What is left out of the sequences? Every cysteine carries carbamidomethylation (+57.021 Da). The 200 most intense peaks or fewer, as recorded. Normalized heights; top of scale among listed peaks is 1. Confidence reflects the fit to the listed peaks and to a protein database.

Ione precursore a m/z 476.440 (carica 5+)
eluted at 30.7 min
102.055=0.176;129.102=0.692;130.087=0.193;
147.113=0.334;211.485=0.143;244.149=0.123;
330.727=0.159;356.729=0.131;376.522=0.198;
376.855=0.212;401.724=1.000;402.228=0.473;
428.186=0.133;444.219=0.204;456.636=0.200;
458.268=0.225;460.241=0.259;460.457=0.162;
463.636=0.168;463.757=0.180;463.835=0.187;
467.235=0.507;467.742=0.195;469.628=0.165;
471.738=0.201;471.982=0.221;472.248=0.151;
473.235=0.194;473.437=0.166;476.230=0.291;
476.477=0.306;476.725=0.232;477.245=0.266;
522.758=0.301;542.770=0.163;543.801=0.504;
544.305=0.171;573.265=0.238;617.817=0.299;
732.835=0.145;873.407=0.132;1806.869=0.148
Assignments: 147.113 (y1 +K), 401.724 (y8^2+), 458.268 (y9^2+ +I), 543.801 (y11^2+ +GN), 444.219 (b4), 573.265 (b5 +E), 522.758 (b9^2+), 129.102 (y1-H2O), 130.087 (y1-NH3), 473.235 (int. EKTN), 102.055 (imm. E), 402.228 (y8^2+ M+1), 544.305 (y11^2+ M+1)
Possible identities:
1. GRTEEKTNQTM[Oxidation]GNIGEKAQAAK (confidence 90%)
Mods: oxidation on M11
Elemental formula: C95H164N32O37S
Theoretical neutral mass: 2377.1656 Da
Share of listed intensity explained: 45%
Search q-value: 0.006
Order not shown by the fragments: G1-E4, K6-Q9, T10-M11, G12-N13, G15-A21

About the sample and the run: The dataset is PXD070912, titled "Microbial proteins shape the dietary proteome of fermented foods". Sample conditions: material: tempeh; extract: SDS lysate, S-Trap tryptic peptides. Proteins were cut into peptides with trypsin. For these measurements the instrument was Orbitrap Exploris 480 and fragmentation was done by HCD.